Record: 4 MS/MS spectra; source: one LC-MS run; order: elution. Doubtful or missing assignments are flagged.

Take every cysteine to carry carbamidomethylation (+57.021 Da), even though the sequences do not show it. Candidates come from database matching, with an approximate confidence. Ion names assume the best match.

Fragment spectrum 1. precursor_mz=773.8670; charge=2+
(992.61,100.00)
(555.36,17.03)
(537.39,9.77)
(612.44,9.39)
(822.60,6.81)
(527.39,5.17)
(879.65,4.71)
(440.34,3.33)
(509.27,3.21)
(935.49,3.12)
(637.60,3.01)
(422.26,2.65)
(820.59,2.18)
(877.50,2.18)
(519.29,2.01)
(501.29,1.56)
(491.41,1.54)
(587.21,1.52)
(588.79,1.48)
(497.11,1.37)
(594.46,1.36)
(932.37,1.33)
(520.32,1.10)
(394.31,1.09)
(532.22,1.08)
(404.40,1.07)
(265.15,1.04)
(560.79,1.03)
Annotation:
- y6, 612.44
- y9 +GPI, 879.65
- y10 +P(ox), 992.61
- y13(2+) +SGH, 637.60
- b10, 935.49
- a6, 527.39
- y5-18 or b6-18, 537.39
- b6 or y5, 555.36
Sequence: DGTSGHP(ox)GPIGPP(ox)GP(ox)R (0.20); else DGTSGHP(ox)GPIGP(ox)P(ox)GPR (0.20)
The fragments leave the site open.

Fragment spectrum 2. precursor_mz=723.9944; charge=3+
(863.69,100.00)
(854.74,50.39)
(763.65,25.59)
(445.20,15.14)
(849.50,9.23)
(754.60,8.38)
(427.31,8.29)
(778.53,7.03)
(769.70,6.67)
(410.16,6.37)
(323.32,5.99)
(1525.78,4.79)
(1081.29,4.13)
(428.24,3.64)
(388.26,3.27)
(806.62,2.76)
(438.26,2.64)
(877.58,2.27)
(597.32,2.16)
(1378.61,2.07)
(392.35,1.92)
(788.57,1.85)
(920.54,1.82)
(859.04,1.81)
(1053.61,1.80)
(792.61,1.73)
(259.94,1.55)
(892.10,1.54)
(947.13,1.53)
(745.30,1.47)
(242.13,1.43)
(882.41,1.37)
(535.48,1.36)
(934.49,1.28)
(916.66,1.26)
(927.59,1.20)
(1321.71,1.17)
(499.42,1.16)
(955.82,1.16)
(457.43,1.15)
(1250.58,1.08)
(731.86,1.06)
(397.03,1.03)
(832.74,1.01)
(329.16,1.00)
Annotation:
- y4, 388.26
- y7(2+) +P(ox)GS, 323.32
- y9 +GF, 849.50
- y10 +A, 920.54
- y17(2+), 778.53
- y19(2+) +P(ox)G, 863.69
- b5, 445.20
- b10, 882.41
- b14, 1250.58
- b16 +AG, 1378.61
- b17 +F, 1525.78
- b17(2+), 763.65
- y19-18(2+), 854.74
- b5-18, 427.31
- b7-18, 597.32
- b17-18(2+), 754.60
Sequence: GSDGQP(ox)GPP(ox)GPP(ox)GTAGFP(ox)GSP(ox)GAK (0.35)

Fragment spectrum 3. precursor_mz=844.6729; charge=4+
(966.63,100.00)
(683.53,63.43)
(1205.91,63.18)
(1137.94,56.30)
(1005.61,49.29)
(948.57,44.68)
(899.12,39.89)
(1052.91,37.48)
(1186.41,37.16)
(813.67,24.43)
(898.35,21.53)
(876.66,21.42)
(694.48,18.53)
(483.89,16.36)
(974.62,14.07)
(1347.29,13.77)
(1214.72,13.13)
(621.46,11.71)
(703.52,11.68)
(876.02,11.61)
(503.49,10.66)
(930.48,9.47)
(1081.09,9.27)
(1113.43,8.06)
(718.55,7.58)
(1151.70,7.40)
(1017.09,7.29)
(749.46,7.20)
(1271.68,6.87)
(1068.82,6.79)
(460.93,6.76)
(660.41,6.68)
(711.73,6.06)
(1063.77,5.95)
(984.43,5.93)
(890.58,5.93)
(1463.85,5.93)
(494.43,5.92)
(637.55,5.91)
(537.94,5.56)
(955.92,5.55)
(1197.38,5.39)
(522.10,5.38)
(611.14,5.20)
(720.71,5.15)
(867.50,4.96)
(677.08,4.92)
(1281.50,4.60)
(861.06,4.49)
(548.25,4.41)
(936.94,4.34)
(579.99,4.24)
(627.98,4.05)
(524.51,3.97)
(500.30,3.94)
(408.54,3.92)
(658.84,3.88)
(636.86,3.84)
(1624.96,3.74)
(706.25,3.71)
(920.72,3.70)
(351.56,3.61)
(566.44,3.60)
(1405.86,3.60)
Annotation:
- y7, 683.53
- y10 +P(ox)GL, 966.63
- y10(2+), 483.89
- y13 +GGA, 1151.70
- y19(2+), 876.02
- y23(2+), 1052.91
- y24(2+) +G, 1081.09
- y25(2+) +P(ox), 1137.94
- y26(2+) +P, 1186.41
- y27(2+) +G, 1214.72
- y33(3+), 984.43
- y35(3+) +PR, 1068.82
- b10, 948.57
- b11 +G, 1005.61
- b11(2+), 503.49
- b14(2+) +PP(ox)G, 636.86
- b17(2+) +PAG, 749.46
- b18(2+) +Q, 813.67
- b20(2+) +P(ox)G, 898.35
- b24(2+), 1113.43
- b27(2+) +GGA, 1205.91
- b30(2+) +P(ox)GL, 1347.29
- y20-18(3+) or y20-17(3+), 621.46
- b10-18 or b31-18(3+), 930.48
Sequence: DGPRGPTGPIGPP(ox)GPAGQP(ox)GDKGEGGAP(ox)GLP(ox)GIAGPR (0.70)

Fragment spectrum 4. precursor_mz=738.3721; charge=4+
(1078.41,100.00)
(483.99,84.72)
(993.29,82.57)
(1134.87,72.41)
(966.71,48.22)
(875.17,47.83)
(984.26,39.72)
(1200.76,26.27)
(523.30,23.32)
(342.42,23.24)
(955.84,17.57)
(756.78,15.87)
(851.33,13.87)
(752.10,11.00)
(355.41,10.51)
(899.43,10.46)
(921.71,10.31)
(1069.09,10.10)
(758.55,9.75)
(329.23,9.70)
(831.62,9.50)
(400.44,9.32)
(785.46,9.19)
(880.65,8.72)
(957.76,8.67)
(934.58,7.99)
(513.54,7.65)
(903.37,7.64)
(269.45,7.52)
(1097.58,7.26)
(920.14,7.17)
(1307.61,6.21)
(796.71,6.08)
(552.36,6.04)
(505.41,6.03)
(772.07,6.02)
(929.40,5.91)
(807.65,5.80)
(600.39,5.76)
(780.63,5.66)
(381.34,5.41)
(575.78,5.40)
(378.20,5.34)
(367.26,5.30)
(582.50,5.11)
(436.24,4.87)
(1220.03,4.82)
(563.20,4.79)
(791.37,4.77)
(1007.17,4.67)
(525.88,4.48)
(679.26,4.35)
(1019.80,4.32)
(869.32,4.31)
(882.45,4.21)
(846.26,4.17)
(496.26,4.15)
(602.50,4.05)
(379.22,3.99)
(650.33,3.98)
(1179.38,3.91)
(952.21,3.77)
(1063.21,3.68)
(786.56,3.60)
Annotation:
- y3 +GPR, 329.23
- y4 +A, 400.44
- y5 +I, 513.54
- y7(2+) +P(ox)G, 342.42
- y8 +L, 796.71
- y10 +P(ox)G, 966.71
- y10(2+), 483.99
- y30(3+), 899.43
- b6, 523.30
- b14, 1200.76
- b18(2+), 807.65
- b22(2+), 957.76
- b23(2+) +A, 993.29
- b25(2+) +P(ox)G, 1078.41
- b26(2+) +L, 1134.87
- y26-18(3+), 785.46
- b6-18, 505.41
- b23-18(2+), 984.26
- b25-18(2+), 1069.09
Sequence: GPTGPIGPP(ox)GPAGQP(ox)GDKGEGGAP(ox)GLP(ox)GIAGPR (0.30); else GPTGPIGPPGP(ox)AGQP(ox)GDKGEGGAP(ox)GLP(ox)GIAGPR (0.05)
The fragments leave the site open.

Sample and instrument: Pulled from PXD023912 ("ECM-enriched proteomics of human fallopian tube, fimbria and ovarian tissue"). This one is from Homo sapiens. Experimental condition: material: fimbria; clinical group: healthy; extract: ECM-enriched fraction. The protease here was trypsin. Acquisition instrument: Q Exactive. Expect fragment mass errors of up to 0.5 m/z.